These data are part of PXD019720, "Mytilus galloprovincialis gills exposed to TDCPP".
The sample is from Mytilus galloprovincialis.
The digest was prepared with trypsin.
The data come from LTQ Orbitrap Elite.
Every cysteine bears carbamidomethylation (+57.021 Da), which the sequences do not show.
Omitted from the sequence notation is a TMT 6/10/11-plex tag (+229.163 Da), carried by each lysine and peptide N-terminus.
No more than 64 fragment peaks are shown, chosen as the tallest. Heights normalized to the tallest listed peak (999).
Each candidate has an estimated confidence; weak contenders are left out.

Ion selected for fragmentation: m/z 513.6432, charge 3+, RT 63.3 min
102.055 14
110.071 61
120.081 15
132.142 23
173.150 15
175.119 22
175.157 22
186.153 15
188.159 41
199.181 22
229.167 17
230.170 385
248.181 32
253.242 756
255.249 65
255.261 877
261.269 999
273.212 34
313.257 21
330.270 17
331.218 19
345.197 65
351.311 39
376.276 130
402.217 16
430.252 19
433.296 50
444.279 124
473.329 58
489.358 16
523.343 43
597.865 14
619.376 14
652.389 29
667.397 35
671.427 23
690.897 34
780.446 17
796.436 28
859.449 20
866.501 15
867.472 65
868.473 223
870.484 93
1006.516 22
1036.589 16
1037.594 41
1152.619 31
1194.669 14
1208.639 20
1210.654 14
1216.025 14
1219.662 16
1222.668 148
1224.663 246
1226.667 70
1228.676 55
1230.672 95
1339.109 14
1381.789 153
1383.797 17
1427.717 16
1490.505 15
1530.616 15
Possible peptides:
1) DGKQEFK (confidence 0.90)
Formula: C61[13C]12H118N13[15N]3O19
Theoretical neutral mass: 1537.9073 Da
Precursor mass error: +0.3 ppm
Intensity explained: 13%
Cleavages seen: 6 of 6
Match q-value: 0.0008
Source protein: Protein transport protein SEC23 (MGAL_10B000911, A0A8B6BZ28)
Taxon: Mytilus galloprovincialis
Measured neutral mass: 1537.908 Da
Peak labels:
102.055 14 imm E
110.071 61 ?
120.081 15 imm F
132.142 23 ?
173.150 15 ?
175.119 22 ?
175.157 22 ?
186.153 15 ?
188.159 41 ?
199.181 22 ?
229.167 17 ?
230.170 385 intact tag
248.181 32 ?
253.242 756 ?
255.249 65 ?
255.261 877 ?
261.269 999 ?
273.212 34 ?
313.257 21 ?
330.270 17 ?
331.218 19 ?
345.197 65 b1
351.311 39 ?
376.276 130 y1
402.217 16 b2
430.252 19 ?
433.296 50 ?
444.279 124 ?
473.329 58 ?
489.358 16 ?
523.343 43 y2
597.865 14 y6++
619.376 14 ?
652.389 29 y3
667.397 35 ?
671.427 23 ?
690.897 34 ?
780.446 17 y4
796.436 28 ?
859.449 20 ?
866.501 15 ?
867.472 65 ?
868.473 223 ?
870.484 93 ?
1006.516 22 ?
1036.589 16 ?
1037.594 41 ?
1152.619 31 ?
1194.669 14 ?
1208.639 20 ?
1210.654 14 ?
1216.025 14 ?
1219.662 16 ?
1222.668 148 ?
1224.663 246 ?
1226.667 70 ?
1228.676 55 ?
1230.672 95 ?
1339.109 14 ?
1381.789 153 ?
1383.797 17 ?
1427.717 16 ?
1490.505 15 ?
1530.616 15 ?